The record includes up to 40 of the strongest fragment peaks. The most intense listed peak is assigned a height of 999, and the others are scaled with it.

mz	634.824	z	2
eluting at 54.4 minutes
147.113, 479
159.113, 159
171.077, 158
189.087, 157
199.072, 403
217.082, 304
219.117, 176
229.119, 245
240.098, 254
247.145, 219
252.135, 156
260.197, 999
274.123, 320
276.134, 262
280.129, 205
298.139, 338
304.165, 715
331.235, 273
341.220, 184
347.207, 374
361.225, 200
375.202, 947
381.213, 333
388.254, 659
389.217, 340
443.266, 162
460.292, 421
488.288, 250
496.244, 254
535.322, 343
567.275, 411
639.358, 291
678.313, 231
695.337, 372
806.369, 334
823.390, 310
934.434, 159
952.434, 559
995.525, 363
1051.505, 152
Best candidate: LC(cam)ENIANH(cam)LK (tentative)
Fragment ions:
y1 +K 147.113
y2 +L 260.197
y5 +ANH(cam) 639.358
y8 +ENI 995.525
b2 +LC(cam) 274.123

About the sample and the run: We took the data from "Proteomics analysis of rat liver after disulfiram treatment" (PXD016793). Derived from Rattus norvegicus. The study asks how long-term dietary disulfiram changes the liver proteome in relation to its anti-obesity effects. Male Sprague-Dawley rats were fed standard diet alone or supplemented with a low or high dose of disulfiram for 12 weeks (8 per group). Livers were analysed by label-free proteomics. enzyme=trypsin. For these measurements the instrument was Q Exactive and fragmentation was done by HCD.